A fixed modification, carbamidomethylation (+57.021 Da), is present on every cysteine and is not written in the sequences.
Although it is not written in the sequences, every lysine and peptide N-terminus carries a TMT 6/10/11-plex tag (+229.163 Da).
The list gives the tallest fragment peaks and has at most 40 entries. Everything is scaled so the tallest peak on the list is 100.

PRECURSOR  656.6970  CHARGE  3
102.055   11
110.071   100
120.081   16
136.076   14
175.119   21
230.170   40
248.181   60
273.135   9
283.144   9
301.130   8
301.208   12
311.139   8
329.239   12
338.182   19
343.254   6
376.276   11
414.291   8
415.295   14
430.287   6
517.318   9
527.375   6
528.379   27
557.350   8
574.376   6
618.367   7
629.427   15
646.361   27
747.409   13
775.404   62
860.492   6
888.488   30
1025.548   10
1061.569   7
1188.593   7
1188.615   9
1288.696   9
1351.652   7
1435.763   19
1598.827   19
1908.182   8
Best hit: FKEALGGPAWDYR [0.60]
Annotated peaks:
ion	m/z
imm. E	102.055
imm. F	120.081
imm. Y	136.076
y1	175.119
tag ion	230.170
y4-18^2	311.139
y2	338.182
b12-18^2	888.488

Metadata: The sample originates from Homo sapiens. The peptides come from proteins digested with trypsin. The instrument in this experiment was Q Exactive HF-X. The software merged each recognised isotope cluster into one peak at charge 1.